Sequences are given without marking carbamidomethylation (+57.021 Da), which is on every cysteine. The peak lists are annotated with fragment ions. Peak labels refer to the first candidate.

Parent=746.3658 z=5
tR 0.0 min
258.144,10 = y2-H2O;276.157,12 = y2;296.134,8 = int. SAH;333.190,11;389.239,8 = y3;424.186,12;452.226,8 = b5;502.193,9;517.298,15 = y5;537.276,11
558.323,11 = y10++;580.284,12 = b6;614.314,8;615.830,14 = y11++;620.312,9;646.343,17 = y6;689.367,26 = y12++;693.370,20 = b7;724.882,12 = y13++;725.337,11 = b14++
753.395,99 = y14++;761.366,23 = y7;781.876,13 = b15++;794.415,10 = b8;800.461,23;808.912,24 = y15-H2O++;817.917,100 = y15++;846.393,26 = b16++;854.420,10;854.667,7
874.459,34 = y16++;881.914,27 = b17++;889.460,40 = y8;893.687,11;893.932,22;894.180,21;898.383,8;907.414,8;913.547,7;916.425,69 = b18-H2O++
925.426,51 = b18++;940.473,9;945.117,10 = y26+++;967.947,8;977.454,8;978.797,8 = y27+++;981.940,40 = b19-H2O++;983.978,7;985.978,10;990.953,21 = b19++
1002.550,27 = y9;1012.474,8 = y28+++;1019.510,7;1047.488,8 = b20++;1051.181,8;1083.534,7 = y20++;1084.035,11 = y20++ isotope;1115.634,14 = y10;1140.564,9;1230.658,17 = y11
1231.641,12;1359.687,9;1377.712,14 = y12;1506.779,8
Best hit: GVSAHQITTGEACHLEASMIEGAFDLLKDEGALEK
Reliability: secure
PTMs: only the fixed ones | Monoisotopic mass: 3726.7869 Da | Explained intensity: 76% | Cleavages seen: 24 of 34 | Protein match: Hydrogenase/urease maturation factor HypB (hypB, O25560) | Organism: Helicobacter pylori | Measured neutral mass: 3726.793 Da | Residues whose order the peaks leave open: G1-H5, G10-H14, G31-A32, E34-K35

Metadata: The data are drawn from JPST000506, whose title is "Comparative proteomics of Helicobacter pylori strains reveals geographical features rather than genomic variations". The study profiles the whole proteomes of 7 Helicobacter pylori strains by LC-MS/MS. It searches the data against a non-redundant tryptic peptide database built from 52 sequenced H. pylori genomes, so that strains without a sequenced genome can also be analysed. Strains are clustered by proteome profile and compared with genome-based clustering, and phosphorylation sites are identified. Experimental condition: organism: Helicobacter pylori. Digestion enzyme: trypsin.